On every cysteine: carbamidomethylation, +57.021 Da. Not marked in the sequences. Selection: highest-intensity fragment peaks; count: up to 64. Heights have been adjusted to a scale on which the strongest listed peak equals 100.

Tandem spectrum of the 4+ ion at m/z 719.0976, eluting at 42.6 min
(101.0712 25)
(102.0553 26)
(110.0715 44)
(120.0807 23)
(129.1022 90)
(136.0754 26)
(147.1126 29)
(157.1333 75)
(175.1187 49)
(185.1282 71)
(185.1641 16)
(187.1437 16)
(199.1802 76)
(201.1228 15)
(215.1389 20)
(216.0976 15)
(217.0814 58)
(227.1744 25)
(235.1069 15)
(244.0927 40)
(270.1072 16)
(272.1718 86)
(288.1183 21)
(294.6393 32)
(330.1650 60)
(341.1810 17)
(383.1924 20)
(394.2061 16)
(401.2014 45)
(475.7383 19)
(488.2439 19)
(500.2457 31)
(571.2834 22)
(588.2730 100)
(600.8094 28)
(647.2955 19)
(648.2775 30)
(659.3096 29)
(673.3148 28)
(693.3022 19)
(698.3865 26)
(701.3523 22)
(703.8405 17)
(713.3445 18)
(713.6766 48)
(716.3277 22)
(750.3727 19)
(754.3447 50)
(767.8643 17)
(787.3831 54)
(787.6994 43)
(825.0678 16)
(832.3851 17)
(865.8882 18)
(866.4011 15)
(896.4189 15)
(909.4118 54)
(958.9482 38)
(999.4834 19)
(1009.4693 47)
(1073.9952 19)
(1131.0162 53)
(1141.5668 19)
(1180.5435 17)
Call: IASELVNETVSACSRN[Deamidated]AAPDKAPGSGDR (0.99)
Mods: deamidation on N16
Monoisotopic mass: 2872.3621 Da
Mass error: -0.3 ppm
Explained intensity: 55%
From protein: A-kinase anchor protein 3 (AKAP3, O75969)
Location: 174-201
Stretches of unproven order: I1-A2, S3-E4, A12-N16, P19-D20, P23-D27
Explained peaks: 175.12 y1 | 588.27 y6 | 294.64 y6++ | 659.31 y7 | 394.21 y8++ | 999.48 y10 | 500.25 y10++ | 1141.57 y12 | 571.28 y12++ | 865.89 y17++ | 909.41 y18++ | 958.95 y19++ | 1009.47 y20++ | 673.31 y20+++ | 1074.00 y21++ | 716.33 y21+++ | 1131.02 y22++ | 754.34 y22+++ | 1180.54 y23++ | 825.07 y24+++ | 185.13 b2 | 401.20 b4 | 383.19 b4-H2O | 157.13 a2 | 201.12 int(TV) | 216.10 int(NE-CO) | 217.08 int(SE) | 244.09 int(NE) | 270.11 int(ASE-H2O) | 288.12 int(ASE) | 330.17 int(SEL) | 341.18 int(PDK) | 102.06 immonium E

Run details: Sample origin: Homo sapiens. Sample details: material: ejaculated spermatozoa. Protease for the digest: trypsin. MS/MS fragmentation: HCD.